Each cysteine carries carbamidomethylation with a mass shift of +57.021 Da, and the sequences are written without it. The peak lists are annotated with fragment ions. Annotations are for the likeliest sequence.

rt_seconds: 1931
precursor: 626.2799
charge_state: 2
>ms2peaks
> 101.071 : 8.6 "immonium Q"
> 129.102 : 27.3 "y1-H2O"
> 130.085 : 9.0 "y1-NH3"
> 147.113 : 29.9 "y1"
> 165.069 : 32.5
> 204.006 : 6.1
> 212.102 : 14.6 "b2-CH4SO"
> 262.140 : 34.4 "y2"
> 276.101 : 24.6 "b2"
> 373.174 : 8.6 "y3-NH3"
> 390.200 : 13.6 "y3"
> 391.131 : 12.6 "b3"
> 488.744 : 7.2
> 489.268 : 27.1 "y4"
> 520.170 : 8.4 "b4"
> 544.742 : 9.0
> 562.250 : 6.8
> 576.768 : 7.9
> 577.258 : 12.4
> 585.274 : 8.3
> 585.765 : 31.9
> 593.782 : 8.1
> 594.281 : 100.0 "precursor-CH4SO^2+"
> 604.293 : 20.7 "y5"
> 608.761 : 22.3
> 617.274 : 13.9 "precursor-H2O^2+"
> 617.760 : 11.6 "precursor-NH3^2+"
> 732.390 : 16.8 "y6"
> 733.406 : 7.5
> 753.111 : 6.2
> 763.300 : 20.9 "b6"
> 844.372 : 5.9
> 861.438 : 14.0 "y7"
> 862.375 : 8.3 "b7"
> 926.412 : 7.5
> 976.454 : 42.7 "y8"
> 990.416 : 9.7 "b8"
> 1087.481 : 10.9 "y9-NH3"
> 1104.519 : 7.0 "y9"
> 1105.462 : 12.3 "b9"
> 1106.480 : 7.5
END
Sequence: M[+15.9949]QDEKDVQDK
Probability: 99%
Mods: oxidation on M1
Chemical formula: C49H82N14O22S
Calculated mass: 1250.5449 Da
Precursor error: +0.3 ppm
Explained intensity: 73%
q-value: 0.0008
Precursor neutral mass: 1250.545 Da
Peptide ends: one end was not made by the enzyme
Residues whose order the peaks leave open: none

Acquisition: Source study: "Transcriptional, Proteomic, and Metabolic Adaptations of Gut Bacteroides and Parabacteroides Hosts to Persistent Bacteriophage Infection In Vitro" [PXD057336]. Enzymatic digestion was performed using trypsin. Fragment spectra were generated by HCD and measured on Orbitrap Exploris 480.